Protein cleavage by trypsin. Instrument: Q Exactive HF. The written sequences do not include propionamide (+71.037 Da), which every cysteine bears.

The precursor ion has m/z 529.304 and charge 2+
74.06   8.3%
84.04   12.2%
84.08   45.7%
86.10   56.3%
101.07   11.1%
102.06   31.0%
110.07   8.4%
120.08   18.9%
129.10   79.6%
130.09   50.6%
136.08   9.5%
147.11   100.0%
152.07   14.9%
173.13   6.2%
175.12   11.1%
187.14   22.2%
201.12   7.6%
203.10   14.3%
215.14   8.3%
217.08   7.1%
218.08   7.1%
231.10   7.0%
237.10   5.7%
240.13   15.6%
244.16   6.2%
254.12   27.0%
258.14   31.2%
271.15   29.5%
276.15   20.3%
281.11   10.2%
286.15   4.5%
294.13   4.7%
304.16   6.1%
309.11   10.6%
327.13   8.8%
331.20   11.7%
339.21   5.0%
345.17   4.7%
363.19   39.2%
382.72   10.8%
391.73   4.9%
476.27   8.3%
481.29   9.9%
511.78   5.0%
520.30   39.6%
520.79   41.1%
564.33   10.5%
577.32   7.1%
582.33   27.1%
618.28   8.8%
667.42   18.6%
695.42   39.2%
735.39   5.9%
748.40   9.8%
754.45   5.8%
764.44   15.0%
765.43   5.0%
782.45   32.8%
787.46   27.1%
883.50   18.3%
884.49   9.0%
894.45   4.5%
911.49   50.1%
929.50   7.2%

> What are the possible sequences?
1. NRPLTLSEK - 0.99

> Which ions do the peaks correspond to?
74.06  T immonium
84.04  E-H2O immonium
84.08  K-NH3 immonium
86.10  L/I immonium
102.06  E immonium
129.10  y1-H2O+
130.09  y1-NH3+
147.11  y1+
173.13  internal LS-CO
187.14  internal LT-CO
201.12  internal LS
215.14  internal LT
217.08  internal SE
254.12  b2-NH3+
258.14  y2-H2O+
271.15  b2+
276.15  y2+
339.21  b6-H2O++
345.17  y3-H2O+
363.19  y3+
382.72  b7-H2O++
391.73  b7++
476.27  y4+
481.29  b4+
520.30  p-H2O++
520.79  p-NH3++
564.33  b5-H2O+
577.32  y5+
582.33  b5+
667.42  a6+
695.42  b6+
754.45  a7+
764.44  b7-H2O+
782.45  b7+
787.46  y7+
883.50  a8+
911.49  b8+

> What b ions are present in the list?
b2, b4, b5, b6, b7 and b8.

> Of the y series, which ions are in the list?
y1, y2, y3, y4, y5 and y7.

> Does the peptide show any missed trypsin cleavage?
None present.

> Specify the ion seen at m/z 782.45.
That peak, m/z 782.45, is b7+: the first 7 residues (NRPLTLS), charge 1+.